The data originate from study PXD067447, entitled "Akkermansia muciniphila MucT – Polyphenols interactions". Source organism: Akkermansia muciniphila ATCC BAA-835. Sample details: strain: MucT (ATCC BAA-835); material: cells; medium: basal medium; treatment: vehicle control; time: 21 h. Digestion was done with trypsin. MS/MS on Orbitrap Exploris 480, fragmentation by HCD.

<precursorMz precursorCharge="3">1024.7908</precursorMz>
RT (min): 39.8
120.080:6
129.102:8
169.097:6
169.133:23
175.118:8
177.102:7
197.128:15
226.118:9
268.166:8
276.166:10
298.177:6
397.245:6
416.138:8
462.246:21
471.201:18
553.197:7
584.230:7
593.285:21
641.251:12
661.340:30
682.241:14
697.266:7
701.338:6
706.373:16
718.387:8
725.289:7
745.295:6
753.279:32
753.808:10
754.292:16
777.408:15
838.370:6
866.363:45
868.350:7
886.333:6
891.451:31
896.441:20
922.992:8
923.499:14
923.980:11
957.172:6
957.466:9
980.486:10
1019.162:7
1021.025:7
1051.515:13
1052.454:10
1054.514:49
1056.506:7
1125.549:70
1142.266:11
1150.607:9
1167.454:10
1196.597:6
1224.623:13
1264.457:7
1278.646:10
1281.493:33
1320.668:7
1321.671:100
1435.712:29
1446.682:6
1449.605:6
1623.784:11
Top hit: GNHDEEAIGEDNPAGMNPVAYNALMWTR - almost certain
PTMs: none
Mass error: +0.1 ppm
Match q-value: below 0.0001
Protein's organism: Akkermansia muciniphila
Measured neutral mass: 3071.351 Da
Annotation:
m/z 175.12: y1 +R
m/z 276.17: y2 +T
m/z 462.25: y3 +W
m/z 593.29: y4 +M
m/z 706.37: y5 +L
m/z 777.41: y6 +A
m/z 891.45: y7 +N
m/z 1054.51: y8 +Y
m/z 1125.55: y9 +A
m/z 1224.62: y10 +V
m/z 1321.67: y11 +P
m/z 661.34: y11++
m/z 1435.71: y12 +N
m/z 1623.78: y14 +GM
m/z 896.44: y16++ +PA
m/z 553.20: b5
m/z 682.24: b6 +E
m/z 753.28: b7 +A
m/z 866.36: b8 +I
m/z 1167.45: b11 +GED
m/z 584.23: b11++
m/z 1281.49: b12 +N
m/z 641.25: b12++
m/z 753.81: b15++ +PAG
m/z 745.30: b15-NH3++
m/z 725.29: a7
m/z 838.37: a8
m/z 169.10: internal PA
m/z 169.13: internal PV-CO
m/z 197.13: internal PV
m/z 226.12: internal PAG
m/z 268.17: internal PVA
m/z 416.14: internal GEDN
m/z 471.20: internal PAGMN